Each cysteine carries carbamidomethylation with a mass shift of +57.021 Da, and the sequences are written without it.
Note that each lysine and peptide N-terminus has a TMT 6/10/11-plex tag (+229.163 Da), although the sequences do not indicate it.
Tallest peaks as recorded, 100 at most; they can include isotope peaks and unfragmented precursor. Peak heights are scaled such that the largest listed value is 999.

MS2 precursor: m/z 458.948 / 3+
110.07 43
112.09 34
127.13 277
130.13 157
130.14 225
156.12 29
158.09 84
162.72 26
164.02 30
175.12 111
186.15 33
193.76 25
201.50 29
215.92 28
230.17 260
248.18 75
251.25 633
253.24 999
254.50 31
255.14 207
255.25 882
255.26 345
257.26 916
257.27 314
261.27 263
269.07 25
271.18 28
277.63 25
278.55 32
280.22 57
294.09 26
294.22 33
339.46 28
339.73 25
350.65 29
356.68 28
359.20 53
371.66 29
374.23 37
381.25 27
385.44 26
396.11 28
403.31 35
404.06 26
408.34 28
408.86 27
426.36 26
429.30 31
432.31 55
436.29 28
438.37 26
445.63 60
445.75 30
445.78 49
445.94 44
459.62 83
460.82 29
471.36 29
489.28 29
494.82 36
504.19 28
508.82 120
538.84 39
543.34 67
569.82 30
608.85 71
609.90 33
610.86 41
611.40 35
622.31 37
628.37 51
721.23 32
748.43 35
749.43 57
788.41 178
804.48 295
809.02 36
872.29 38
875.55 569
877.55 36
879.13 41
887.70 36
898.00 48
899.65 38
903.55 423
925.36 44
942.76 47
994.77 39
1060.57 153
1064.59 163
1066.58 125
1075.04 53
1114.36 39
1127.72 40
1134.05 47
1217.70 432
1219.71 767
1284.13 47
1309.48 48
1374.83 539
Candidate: KCGVISPR
Conf.: 0.75
Not ruled out: another sequence or form (0.25)
What each peak is: y1 = 175.12, y3 = 359.20, y6 = 628.37, y7 = 788.41, b1^2 = 294.22, b2^2 = 374.23, b3 = 804.48, b4 = 903.55, b5^2 = 508.82, y1-NH3 = 158.09, y2-NH3 = 255.14, b6-H2O^2 = 543.34, a4 = 875.55, p = 1374.83, Imm-R-NH3 = 112.09, tag ion = 230.17, tag reporter = 127.13, tag reporter = 130.13, tag reporter = 130.14

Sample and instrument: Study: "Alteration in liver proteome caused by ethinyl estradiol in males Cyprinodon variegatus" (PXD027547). organism=Cyprinodon variegatus. Sample details: run type: fraction series; material: liver; sex: male; TMT mix: 5 ethinyl estradiol 100 ng/L pools and 5 solvent control (DMSO) pools; time: 7 days exposure. Digest: trypsin. The instrument used was LTQ Orbitrap Elite.